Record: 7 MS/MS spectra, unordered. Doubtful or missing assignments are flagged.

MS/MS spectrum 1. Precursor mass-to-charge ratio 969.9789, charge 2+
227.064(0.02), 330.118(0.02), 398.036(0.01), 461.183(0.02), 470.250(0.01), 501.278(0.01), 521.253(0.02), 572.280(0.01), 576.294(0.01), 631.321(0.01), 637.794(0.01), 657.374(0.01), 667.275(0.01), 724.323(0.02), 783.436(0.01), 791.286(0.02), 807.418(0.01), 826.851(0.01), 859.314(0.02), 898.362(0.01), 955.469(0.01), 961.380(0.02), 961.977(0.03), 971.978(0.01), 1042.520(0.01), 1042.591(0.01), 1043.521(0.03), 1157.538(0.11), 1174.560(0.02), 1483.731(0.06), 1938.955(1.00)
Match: VLQDLVN[+0.9840]DGPDDRPAGTR, fair
Measured neutral mass: 1937.943 Da
Ion assignments:
227.064(0.02) n/a, 330.118(0.02) n/a, 398.036(0.01) n/a, 461.183(0.02) n/a, 470.250(0.01) n/a, 501.278(0.01) y5, 521.253(0.02) y10²⁺, 572.280(0.01) n/a, 576.294(0.01) n/a, 631.321(0.01) n/a, 637.794(0.01) n/a, 657.374(0.01) y6, 667.275(0.01) n/a, 724.323(0.02) n/a, 783.436(0.01) b7, 791.286(0.02) n/a, 807.418(0.01) n/a, 826.851(0.01) n/a, 859.314(0.02) n/a, 898.362(0.01) n/a, 955.469(0.01) b9, 961.380(0.02) n/a, 961.977(0.03) n/a, 971.978(0.01) n/a, 1042.520(0.01) n/a, 1042.591(0.01) n/a, 1043.521(0.03) n/a, 1157.538(0.11) n/a, 1174.560(0.02) n/a, 1483.731(0.06) y14, 1938.955(1.00) p

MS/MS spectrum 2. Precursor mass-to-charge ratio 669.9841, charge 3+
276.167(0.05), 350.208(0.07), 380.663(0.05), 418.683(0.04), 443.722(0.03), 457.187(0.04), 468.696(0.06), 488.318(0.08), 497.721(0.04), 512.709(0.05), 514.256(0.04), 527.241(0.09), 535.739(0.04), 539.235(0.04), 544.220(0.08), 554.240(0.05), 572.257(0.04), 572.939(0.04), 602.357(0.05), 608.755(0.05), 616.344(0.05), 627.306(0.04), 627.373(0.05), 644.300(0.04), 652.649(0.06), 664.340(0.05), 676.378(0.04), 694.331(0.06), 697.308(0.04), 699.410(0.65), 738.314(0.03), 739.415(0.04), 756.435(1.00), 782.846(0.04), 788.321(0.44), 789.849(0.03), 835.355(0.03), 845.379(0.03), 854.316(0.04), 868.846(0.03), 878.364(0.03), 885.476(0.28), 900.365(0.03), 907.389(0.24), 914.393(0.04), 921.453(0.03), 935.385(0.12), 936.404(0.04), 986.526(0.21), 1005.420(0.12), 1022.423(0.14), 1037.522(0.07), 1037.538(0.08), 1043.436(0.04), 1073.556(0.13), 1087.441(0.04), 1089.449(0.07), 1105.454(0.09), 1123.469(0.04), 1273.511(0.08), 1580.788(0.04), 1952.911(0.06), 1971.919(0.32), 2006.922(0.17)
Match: [+26.0157]-AADKDTC[+57.0215]FSTEGPNLVTR, fair
Measured neutral mass: 2006.930 Da
Ion assignments:
276.167(0.05) y2, 350.208(0.07) y6²⁺, 380.663(0.05) n/a, 418.683(0.04) n/a, 443.722(0.03) n/a, 457.187(0.04) n/a, 468.696(0.06) n/a, 488.318(0.08) y4, 497.721(0.04) n/a, 512.709(0.05) n/a, 514.256(0.04) n/a, 527.241(0.09) b5, 535.739(0.04) n/a, 539.235(0.04) n/a, 544.220(0.08) n/a, 554.240(0.05) n/a, 572.257(0.04) n/a, 572.939(0.04) n/a, 602.357(0.05) y5, 608.755(0.05) n/a, 616.344(0.05) n/a, 627.306(0.04) n/a, 627.373(0.05) n/a, 644.300(0.04) n/a, 652.649(0.06) n/a, 664.340(0.05) n/a, 676.378(0.04) n/a, 694.331(0.06) n/a, 697.308(0.04) n/a, 699.410(0.65) y6, 738.314(0.03) n/a, 739.415(0.04) y7-NH3, 756.435(1.00) y7, 782.846(0.04) n/a, 788.321(0.44) b7, 789.849(0.03) n/a, 835.355(0.03) n/a, 845.379(0.03) n/a, 854.316(0.04) n/a, 868.846(0.03) n/a, 878.364(0.03) n/a, 885.476(0.28) y8, 900.365(0.03) n/a, 907.389(0.24) a8, 914.393(0.04) n/a, 921.453(0.03) n/a, 935.385(0.12) b8, 936.404(0.04) n/a, 986.526(0.21) y9, 1005.420(0.12) n/a, 1022.423(0.14) b9, 1037.522(0.07) n/a, 1037.538(0.08) n/a, 1043.436(0.04) n/a, 1073.556(0.13) y10, 1087.441(0.04) n/a, 1089.449(0.07) n/a, 1105.454(0.09) b10-H2O, 1123.469(0.04) b10, 1273.511(0.08) n/a, 1580.788(0.04) n/a, 1952.911(0.06) n/a, 1971.919(0.32) n/a, 2006.922(0.17) n/a

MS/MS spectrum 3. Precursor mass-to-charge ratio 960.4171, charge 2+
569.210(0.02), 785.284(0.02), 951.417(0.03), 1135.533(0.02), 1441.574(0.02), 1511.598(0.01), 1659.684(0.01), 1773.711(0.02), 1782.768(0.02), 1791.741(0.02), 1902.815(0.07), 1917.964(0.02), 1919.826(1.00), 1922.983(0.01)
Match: HMNADTDYSIAEAAFNK and a sodium ion in place of a proton (+21.982 Da), position not fixed by the fragments, tentative
Measured neutral mass: 1918.820 Da
Ion assignments:
569.210(0.02) b5, 785.284(0.02) b7, 951.417(0.03) p-H2O²⁺, 1135.533(0.02) y10, 1441.574(0.02) b13, 1511.598(0.01) n/a, 1659.684(0.01) b15, 1773.711(0.02) b16, 1782.768(0.02) y16, 1791.741(0.02) n/a, 1902.815(0.07) n/a, 1917.964(0.02) n/a, 1919.826(1.00) p, 1922.983(0.01) n/a

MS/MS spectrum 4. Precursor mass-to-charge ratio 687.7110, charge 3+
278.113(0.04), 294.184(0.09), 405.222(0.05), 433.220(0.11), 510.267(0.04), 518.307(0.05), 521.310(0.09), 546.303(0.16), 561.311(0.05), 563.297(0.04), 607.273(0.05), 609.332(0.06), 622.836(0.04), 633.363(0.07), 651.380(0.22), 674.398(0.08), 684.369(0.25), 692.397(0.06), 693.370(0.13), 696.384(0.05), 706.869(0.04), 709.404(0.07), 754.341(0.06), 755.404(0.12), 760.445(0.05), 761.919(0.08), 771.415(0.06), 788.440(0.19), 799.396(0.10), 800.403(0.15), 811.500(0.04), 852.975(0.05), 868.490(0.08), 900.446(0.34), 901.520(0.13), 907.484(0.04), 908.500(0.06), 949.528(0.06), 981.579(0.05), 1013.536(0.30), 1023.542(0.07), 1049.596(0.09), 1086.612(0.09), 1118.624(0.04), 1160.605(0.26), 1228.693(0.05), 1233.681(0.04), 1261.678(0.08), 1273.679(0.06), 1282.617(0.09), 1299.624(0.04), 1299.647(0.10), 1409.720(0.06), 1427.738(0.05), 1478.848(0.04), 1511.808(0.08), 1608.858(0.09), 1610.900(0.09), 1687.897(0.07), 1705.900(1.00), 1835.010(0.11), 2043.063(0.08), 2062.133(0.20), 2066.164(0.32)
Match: NLKPPTHLFLTN[+0.9840]YNLFK, firm
Intensity explained: 58% | Source protein: Serine (or cysteine) peptidase inhibitor, clade A (alpha-1 antiproteinase, antitrypsin), member 16 (Serpina16, D3Z660) | Protein's organism: Mus musculus | Measured neutral mass: 2060.111 Da
Ion assignments:
278.113(0.04) internal YN, 294.184(0.09) y2, 405.222(0.05) n/a, 433.220(0.11) internal PPTH, 510.267(0.04) n/a, 518.307(0.05) n/a, 521.310(0.09) y4, 546.303(0.16) internal PPTHL, 561.311(0.05) n/a, 563.297(0.04) n/a, 607.273(0.05) n/a, 609.332(0.06) n/a, 622.836(0.04) n/a, 633.363(0.07) b6-H2O, 651.380(0.22) b6, 674.398(0.08) n/a, 684.369(0.25) y5, 692.397(0.06) n/a, 693.370(0.13) internal PPTHLF, 696.384(0.05) n/a, 706.869(0.04) n/a, 709.404(0.07) internal PTHLFL, 754.341(0.06) n/a, 755.404(0.12) n/a, 760.445(0.05) a7, 761.919(0.08) b13-H2O²⁺, 771.415(0.06) b7-NH3, 788.440(0.19) b7, 799.396(0.10) y6, 800.403(0.15) n/a, 811.500(0.04) n/a, 852.975(0.05) n/a, 868.490(0.08) n/a, 900.446(0.34) y7, 901.520(0.13) b8, 907.484(0.04) n/a, 908.500(0.06) y15-H2O²⁺, 949.528(0.06) n/a, 981.579(0.05) n/a, 1013.536(0.30) y8, 1023.542(0.07) n/a, 1049.596(0.09) n/a, 1086.612(0.09) n/a, 1118.624(0.04) n/a, 1160.605(0.26) y9, 1228.693(0.05) n/a, 1233.681(0.04) n/a, 1261.678(0.08) n/a, 1273.679(0.06) y10, 1282.617(0.09) n/a, 1299.624(0.04) n/a, 1299.647(0.10) n/a, 1409.720(0.06) n/a, 1427.738(0.05) n/a, 1478.848(0.04) n/a, 1511.808(0.08) y12, 1608.858(0.09) y13, 1610.900(0.09) n/a, 1687.897(0.07) y14-H2O, 1705.900(1.00) y14, 1835.010(0.11) n/a, 2043.063(0.08) n/a, 2062.133(0.20) n/a, 2066.164(0.32) n/a

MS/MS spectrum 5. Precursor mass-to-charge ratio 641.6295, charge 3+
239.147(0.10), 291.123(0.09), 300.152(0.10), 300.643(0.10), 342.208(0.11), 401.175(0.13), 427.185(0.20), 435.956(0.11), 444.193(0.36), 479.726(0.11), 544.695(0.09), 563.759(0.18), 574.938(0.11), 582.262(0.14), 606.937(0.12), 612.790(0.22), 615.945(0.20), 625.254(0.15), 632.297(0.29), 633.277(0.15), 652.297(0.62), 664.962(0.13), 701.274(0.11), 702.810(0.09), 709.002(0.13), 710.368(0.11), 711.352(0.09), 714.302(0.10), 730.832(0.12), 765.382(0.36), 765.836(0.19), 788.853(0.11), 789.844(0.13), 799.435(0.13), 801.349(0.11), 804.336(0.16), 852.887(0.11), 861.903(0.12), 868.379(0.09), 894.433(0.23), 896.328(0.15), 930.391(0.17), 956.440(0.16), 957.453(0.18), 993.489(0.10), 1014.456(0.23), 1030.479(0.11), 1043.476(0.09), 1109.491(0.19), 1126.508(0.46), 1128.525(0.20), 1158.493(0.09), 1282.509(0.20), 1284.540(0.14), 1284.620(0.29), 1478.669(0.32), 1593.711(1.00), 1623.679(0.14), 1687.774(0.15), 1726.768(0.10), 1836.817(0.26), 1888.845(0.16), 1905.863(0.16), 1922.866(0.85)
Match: SNKN[+0.9840]GGNQEVEIAHC[+57.0215]HK, fair; else SN[+0.9840]KNGGNQEVEIAHC[+57.0215]HK, speculative
Measured neutral mass: 1921.867 Da
Ion assignments (first sequence):
239.147(0.10) n/a, 291.123(0.09) n/a, 300.152(0.10) n/a, 300.643(0.10) n/a, 342.208(0.11) n/a, 401.175(0.13) b8²⁺, 427.185(0.20) n/a, 435.956(0.11) n/a, 444.193(0.36) n/a, 479.726(0.11) n/a, 544.695(0.09) n/a, 563.759(0.18) n/a, 574.938(0.11) n/a, 582.262(0.14) n/a, 606.937(0.12) n/a, 612.790(0.22) n/a, 615.945(0.20) n/a, 625.254(0.15) n/a, 632.297(0.29) n/a, 633.277(0.15) n/a, 652.297(0.62) y5, 664.962(0.13) n/a, 701.274(0.11) n/a, 702.810(0.09) y12-NH3²⁺, 709.002(0.13) n/a, 710.368(0.11) n/a, 711.352(0.09) n/a, 714.302(0.10) n/a, 730.832(0.12) y13-H2O²⁺, 765.382(0.36) y6, 765.836(0.19) n/a, 788.853(0.11) y14-NH3²⁺, 789.844(0.13) n/a, 799.435(0.13) n/a, 801.349(0.11) b8, 804.336(0.16) n/a, 852.887(0.11) y15-NH3²⁺, 861.903(0.12) n/a, 868.379(0.09) n/a, 894.433(0.23) y7, 896.328(0.15) n/a, 930.391(0.17) b9, 956.440(0.16) n/a, 957.453(0.18) n/a, 993.489(0.10) y8, 1014.456(0.23) n/a, 1030.479(0.11) n/a, 1043.476(0.09) n/a, 1109.491(0.19) n/a, 1126.508(0.46) n/a, 1128.525(0.20) n/a, 1158.493(0.09) b11, 1282.509(0.20) n/a, 1284.540(0.14) n/a, 1284.620(0.29) n/a, 1478.669(0.32) y13, 1593.711(1.00) y14, 1623.679(0.14) n/a, 1687.774(0.15) n/a, 1726.768(0.10) n/a, 1836.817(0.26) n/a, 1888.845(0.16) n/a, 1905.863(0.16) n/a, 1922.866(0.85) p

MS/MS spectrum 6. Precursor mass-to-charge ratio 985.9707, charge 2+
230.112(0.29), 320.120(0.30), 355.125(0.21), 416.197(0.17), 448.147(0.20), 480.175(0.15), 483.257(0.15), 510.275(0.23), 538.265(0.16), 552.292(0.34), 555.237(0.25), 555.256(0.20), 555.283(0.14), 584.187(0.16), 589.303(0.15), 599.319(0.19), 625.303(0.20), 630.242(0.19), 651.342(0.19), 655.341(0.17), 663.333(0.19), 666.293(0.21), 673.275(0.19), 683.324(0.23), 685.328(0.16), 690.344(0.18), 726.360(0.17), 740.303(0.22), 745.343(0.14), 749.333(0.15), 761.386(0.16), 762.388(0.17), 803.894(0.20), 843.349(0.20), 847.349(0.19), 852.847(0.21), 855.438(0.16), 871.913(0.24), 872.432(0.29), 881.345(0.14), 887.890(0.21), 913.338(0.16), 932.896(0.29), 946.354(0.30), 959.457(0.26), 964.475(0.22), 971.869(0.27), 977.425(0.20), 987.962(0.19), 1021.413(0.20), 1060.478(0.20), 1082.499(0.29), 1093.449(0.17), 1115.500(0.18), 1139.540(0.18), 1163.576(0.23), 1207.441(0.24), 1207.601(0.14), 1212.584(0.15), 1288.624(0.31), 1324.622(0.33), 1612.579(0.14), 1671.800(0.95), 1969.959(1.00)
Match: TQAPSYLQQN[+0.9840]GVQNYMK, tentative
Measured neutral mass: 1969.927 Da
Ion assignments:
230.112(0.29) b2, 320.120(0.30) n/a, 355.125(0.21) n/a, 416.197(0.17) n/a, 448.147(0.20) n/a, 480.175(0.15) n/a, 483.257(0.15) n/a, 510.275(0.23) n/a, 538.265(0.16) n/a, 552.292(0.34) n/a, 555.237(0.25) n/a, 555.256(0.20) y4, 555.283(0.14) n/a, 584.187(0.16) n/a, 589.303(0.15) n/a, 599.319(0.19) n/a, 625.303(0.20) n/a, 630.242(0.19) n/a, 651.342(0.19) n/a, 655.341(0.17) n/a, 663.333(0.19) n/a, 666.293(0.21) y5-NH3, 673.275(0.19) n/a, 683.324(0.23) y5, 685.328(0.16) n/a, 690.344(0.18) n/a, 726.360(0.17) n/a, 740.303(0.22) n/a, 745.343(0.14) n/a, 749.333(0.15) n/a, 761.386(0.16) b7, 762.388(0.17) n/a, 803.894(0.20) n/a, 843.349(0.20) n/a, 847.349(0.19) n/a, 852.847(0.21) n/a, 855.438(0.16) n/a, 871.913(0.24) n/a, 872.432(0.29) n/a, 881.345(0.14) n/a, 887.890(0.21) n/a, 913.338(0.16) n/a, 932.896(0.29) n/a, 946.354(0.30) n/a, 959.457(0.26) n/a, 964.475(0.22) n/a, 971.869(0.27) n/a, 977.425(0.20) n/a, 987.962(0.19) n/a, 1021.413(0.20) n/a, 1060.478(0.20) n/a, 1082.499(0.29) y9, 1093.449(0.17) n/a, 1115.500(0.18) b10-NH3, 1139.540(0.18) n/a, 1163.576(0.23) n/a, 1207.441(0.24) n/a, 1207.601(0.14) n/a, 1212.584(0.15) n/a, 1288.624(0.31) b12, 1324.622(0.33) n/a, 1612.579(0.14) n/a, 1671.800(0.95) n/a, 1969.959(1.00) n/a

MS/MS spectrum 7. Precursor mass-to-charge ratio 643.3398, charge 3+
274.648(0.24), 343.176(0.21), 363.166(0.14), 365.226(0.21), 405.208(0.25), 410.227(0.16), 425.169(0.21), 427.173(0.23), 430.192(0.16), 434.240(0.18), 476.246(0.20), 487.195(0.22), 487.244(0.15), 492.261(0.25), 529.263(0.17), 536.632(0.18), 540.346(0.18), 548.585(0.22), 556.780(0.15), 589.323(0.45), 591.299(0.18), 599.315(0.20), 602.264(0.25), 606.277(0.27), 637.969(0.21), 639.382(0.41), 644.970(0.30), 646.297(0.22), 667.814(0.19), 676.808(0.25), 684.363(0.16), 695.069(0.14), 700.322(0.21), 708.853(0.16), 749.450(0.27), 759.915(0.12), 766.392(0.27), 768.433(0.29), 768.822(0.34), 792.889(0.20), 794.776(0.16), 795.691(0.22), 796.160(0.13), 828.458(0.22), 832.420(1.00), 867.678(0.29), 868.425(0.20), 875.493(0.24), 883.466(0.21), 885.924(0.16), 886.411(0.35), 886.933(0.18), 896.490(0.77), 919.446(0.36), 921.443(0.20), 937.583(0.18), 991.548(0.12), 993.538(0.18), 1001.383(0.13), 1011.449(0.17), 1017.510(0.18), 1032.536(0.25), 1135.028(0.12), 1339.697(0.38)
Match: [+26.0157]-KATLQAEQLSNELATER, speculative
Measured neutral mass: 1926.998 Da
Ion assignments:
274.648(0.24) n/a, 343.176(0.21) n/a, 363.166(0.14) n/a, 365.226(0.21) n/a, 405.208(0.25) y3, 410.227(0.16) n/a, 425.169(0.21) n/a, 427.173(0.23) n/a, 430.192(0.16) n/a, 434.240(0.18) n/a, 476.246(0.20) y4, 487.195(0.22) n/a, 487.244(0.15) n/a, 492.261(0.25) n/a, 529.263(0.17) n/a, 536.632(0.18) n/a, 540.346(0.18) n/a, 548.585(0.22) n/a, 556.780(0.15) n/a, 589.323(0.45) y5, 591.299(0.18) n/a, 599.315(0.20) n/a, 602.264(0.25) n/a, 606.277(0.27) n/a, 637.969(0.21) n/a, 639.382(0.41) b6, 644.970(0.30) n/a, 646.297(0.22) n/a, 667.814(0.19) n/a, 676.808(0.25) n/a, 684.363(0.16) n/a, 695.069(0.14) n/a, 700.322(0.21) n/a, 708.853(0.16) n/a, 749.450(0.27) n/a, 759.915(0.12) n/a, 766.392(0.27) n/a, 768.433(0.29) b7, 768.822(0.34) n/a, 792.889(0.20) y14-NH3²⁺, 794.776(0.16) n/a, 795.691(0.22) n/a, 796.160(0.13) n/a, 828.458(0.22) n/a, 832.420(1.00) y7, 867.678(0.29) n/a, 868.425(0.20) n/a, 875.493(0.24) n/a, 883.466(0.21) n/a, 885.924(0.16) n/a, 886.411(0.35) n/a, 886.933(0.18) n/a, 896.490(0.77) b8, 919.446(0.36) y8, 921.443(0.20) n/a, 937.583(0.18) n/a, 991.548(0.12) b9-H2O, 993.538(0.18) n/a, 1001.383(0.13) n/a, 1011.449(0.17) n/a, 1017.510(0.18) n/a, 1032.536(0.25) y9, 1135.028(0.12) n/a, 1339.697(0.38) b12

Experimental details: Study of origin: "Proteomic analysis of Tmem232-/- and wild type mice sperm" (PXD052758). The sample under study is from Mus musculus. The study asks how loss of the transmembrane protein TMEM232 causes immotile, malformed sperm and male infertility in mice. Sperm from caudal epididymides of three Tmem232 knockout and three wild-type adult mice were compared by TMT-labelled quantitative proteomics. Sperm lysed in 8 M urea with protease inhibitors, sonicated, BCA-quantified, trypsin-digested, TMT-labelled; UPLC coupled to timsTOF Pro; MaxQuant search against UniProt mouse. The protease here was trypsin. MS instrument: timsTOF Pro. Peaks come from MaxQuant's processed lists, in which most multiply charged fragments are given as 1+.